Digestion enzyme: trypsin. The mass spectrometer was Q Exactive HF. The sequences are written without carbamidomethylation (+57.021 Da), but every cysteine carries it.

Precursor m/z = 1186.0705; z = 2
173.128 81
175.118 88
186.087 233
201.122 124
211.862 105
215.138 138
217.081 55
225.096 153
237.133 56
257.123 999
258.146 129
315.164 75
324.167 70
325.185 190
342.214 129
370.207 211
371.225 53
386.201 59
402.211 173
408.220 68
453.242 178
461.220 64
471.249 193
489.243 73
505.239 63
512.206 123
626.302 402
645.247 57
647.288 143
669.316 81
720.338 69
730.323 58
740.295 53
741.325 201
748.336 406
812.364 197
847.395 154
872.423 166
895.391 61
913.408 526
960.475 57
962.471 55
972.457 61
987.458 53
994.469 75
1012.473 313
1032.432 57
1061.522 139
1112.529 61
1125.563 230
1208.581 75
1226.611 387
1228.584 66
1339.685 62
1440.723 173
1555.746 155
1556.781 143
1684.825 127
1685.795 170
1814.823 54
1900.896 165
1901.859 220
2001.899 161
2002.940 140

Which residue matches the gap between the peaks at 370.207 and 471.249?
Observed 101.042, residue mass 101.048, matched to threonine (T).

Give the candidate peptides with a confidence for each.
AGQLTSEEDTLTLVTADHSHVF
Probability correct: 99%
Other possibilities: none close

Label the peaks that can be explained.
173.128 = internal VT-CO, 186.087 = internal GQ, 201.122 = internal VT, 215.138 = internal LT, 217.081 = internal SE, 225.096 = internal HS, 237.133 = internal HV, 257.123 = b3, 324.167 = internal SHV, 342.214 = a4, 370.207 = b4, 402.211 = y3, 453.242 = b5-H2O, 461.220 = internal HSHV, 471.249 = b5, 489.243 = y4, 626.302 = y5, 669.316 = b7-H2O, 741.325 = y6, 812.364 = y7, 895.391 = y8-H2O, 913.408 = y8, 994.469 = y9-H2O, 1012.473 = y9, 1032.432 = b10, 1125.563 = y10, 1208.581 = y11-H2O, 1226.611 = y11, 1228.584 = b12-H2O, 1339.685 = y12, 1440.723 = y13, 1555.746 = y14, 1684.825 = y15, 1900.896 = y17, 2001.899 = y18

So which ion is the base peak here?
The m/z 257.123 peak is b3, meaning the first 3 residues (AGQ), charge 1+.

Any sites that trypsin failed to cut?
None were missed.